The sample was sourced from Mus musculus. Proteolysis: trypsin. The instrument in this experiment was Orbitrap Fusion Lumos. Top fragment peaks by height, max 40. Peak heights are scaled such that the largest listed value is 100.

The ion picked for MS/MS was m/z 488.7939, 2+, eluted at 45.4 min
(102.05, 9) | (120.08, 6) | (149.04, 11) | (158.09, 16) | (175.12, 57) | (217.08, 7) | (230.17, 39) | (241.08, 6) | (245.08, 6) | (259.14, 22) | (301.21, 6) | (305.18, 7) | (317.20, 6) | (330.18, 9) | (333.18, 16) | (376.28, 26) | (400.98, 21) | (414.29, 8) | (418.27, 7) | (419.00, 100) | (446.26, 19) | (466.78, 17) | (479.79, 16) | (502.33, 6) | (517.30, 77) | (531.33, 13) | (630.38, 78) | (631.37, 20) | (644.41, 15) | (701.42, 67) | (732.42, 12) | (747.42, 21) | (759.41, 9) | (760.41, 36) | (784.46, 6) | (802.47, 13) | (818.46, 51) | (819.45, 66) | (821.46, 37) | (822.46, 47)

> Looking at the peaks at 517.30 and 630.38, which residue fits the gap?
The spacing of 113.08 matches leucine or isoleucine (L/I), whose residue mass is 113.08.

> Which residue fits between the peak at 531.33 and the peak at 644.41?
The residue mass of leucine or isoleucine (L/I) is 113.08, which matches the gap of 113.08.

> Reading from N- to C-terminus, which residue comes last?
R (arginine).

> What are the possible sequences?
[+229.1629]-CLALATR
Probability correct: 0.99

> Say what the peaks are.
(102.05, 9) [none] | (120.08, 6) [none] | (149.04, 11) [none] | (158.09, 16) [y1-NH3] | (175.12, 57) [y1] | (217.08, 7) [none] | (230.17, 39) [whole tag] | (241.08, 6) [none] | (245.08, 6) [none] | (259.14, 22) [y2-NH3] | (301.21, 6) [none] | (305.18, 7) [a1] | (317.20, 6) [none] | (330.18, 9) [y3-NH3] | (333.18, 16) [b1] | (376.28, 26) [none] | (400.98, 21) [none] | (414.29, 8) [none] | (418.27, 7) [a2] | (419.00, 100) [none] | (446.26, 19) [b2] | (466.78, 17) [none] | (479.79, 16) [precursor-H2O++] | (502.33, 6) [none] | (517.30, 77) [b3] | (531.33, 13) [y5] | (630.38, 78) [b4] | (631.37, 20) [none] | (644.41, 15) [y6] | (701.42, 67) [b5] | (732.42, 12) [none] | (747.42, 21) [none] | (759.41, 9) [none] | (760.41, 36) [none] | (784.46, 6) [b6-H2O] | (802.47, 13) [b6] | (818.46, 51) [none] | (819.45, 66) [none] | (821.46, 37) [none] | (822.46, 47) [none]

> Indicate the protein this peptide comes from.
Sarcoplasmic/endoplasmic reticulum calcium ATPase 1 (Atp2a1, Q8R429), residues 561 to 567; number of other genes with the same peptide: 1.

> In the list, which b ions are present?
b1, b2, b3, b4, b5 and b6.